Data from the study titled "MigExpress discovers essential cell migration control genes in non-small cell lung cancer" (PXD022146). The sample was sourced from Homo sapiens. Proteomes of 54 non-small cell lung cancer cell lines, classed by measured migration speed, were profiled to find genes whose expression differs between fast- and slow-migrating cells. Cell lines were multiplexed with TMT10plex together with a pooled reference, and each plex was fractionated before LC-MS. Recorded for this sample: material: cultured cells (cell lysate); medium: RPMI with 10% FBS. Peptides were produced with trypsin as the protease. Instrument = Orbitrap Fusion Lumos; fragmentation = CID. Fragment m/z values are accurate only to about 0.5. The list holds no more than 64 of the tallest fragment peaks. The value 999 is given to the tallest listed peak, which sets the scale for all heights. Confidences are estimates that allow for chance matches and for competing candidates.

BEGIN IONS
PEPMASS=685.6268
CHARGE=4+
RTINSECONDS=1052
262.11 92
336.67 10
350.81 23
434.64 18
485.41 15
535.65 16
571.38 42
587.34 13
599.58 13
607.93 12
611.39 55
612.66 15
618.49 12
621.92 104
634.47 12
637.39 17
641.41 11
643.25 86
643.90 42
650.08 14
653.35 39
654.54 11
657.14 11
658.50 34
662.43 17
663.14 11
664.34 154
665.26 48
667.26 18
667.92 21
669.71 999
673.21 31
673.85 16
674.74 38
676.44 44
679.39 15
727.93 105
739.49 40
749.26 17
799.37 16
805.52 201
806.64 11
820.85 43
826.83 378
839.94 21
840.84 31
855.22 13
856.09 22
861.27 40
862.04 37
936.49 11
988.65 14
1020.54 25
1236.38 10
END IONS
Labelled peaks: 262.11 [y2]; 350.81 [b2(2+)]; 571.38 [b7(2+)]; 621.92 [b8(2+)]; 643.25 [y9(2+)]; 653.35 [y5]; 654.54 [y5 isotope]; 727.93 [b10(2+)]; 856.09 [b18(3+)]; 1020.54 [y17(2+)]
Putative peptide: [+229.1629]-K[+229.1629]LPATTATPDSSK[+229.1629]TEM[+15.9949]DSR
Estimated confidence: secure, 99%
Formula: C107[13C]12H202N27[15N]3O40S
Theoretical neutral mass: 2738.4729 Da
Precursor error: +1.9 ppm
Bond coverage: 7 of 18
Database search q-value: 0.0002
Protein: SH3 domain-containing kinase-binding protein 1 (SH3KBP1, Q96B97)
Location: 247-265
Taxon: Homo sapiens
Neutral mass: 2738.478 Da
Order not fixed by the main ion series: K1-L2, P3-A7, P9-D10, S11-T14, E15-D17